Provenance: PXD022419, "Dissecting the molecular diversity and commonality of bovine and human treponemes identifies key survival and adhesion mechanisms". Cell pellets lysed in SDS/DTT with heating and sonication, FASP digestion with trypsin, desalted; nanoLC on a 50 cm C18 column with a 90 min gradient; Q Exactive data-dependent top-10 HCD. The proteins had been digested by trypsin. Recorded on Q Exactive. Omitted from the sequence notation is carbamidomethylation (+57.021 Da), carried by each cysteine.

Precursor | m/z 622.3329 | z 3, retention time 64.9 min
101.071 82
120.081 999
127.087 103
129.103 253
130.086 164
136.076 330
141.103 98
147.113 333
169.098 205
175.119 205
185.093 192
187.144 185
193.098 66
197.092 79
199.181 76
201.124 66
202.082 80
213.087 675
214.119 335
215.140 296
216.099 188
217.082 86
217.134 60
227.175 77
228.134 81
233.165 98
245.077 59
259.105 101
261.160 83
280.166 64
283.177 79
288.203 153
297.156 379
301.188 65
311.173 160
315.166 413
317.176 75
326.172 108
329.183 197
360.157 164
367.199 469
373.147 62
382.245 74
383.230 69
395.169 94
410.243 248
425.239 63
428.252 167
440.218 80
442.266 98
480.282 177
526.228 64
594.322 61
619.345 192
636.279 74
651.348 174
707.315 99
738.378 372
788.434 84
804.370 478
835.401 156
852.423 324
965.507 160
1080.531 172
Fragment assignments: y1+ (147.113), y3+ (367.199), y4+ (480.282), y5+ (594.322), y6+ (651.348), y7+ (738.378), y8+ (852.423), y9+ (965.507), y10+ (1080.531), b2+ (214.119), b3+ (315.166), b4+ (428.252), y1-H2O+ (129.103), y1-NH3+ (130.086), y8-NH3+ (835.401), b2-NH3+ (197.092), b3-H2O+ (297.156), b4-H2O+ (410.243), internal PD-CO (185.093), internal TL-CO (187.144), internal LI-CO (199.181), internal NS (202.082), internal PD (213.087), internal TL (215.140), internal NT (216.099), internal LI (227.175), internal LN (228.134), internal IF-CO (233.165), internal NSG (259.105), internal IF (261.160), internal NTL-H2O (311.173), internal PDL (326.172), internal NTL (329.183), internal FPD (360.157), internal NSGN (373.147), internal PDLN (440.218), internal NTLI (442.266), F immonium (120.081), Y immonium (136.076)
Top hit: VNTLIFPDLNSGNIGYK
Certainty: 0.99
Runners-up: none close
Mods: none | Chemical formula: C85H133N21O26 | Matched intensity: 76% | Bond coverage: 12 of 16 | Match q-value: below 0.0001 | Precursor neutral mass: 1863.977 Da | Order taken from the database: V1-N2, I5-P7, G15-Y16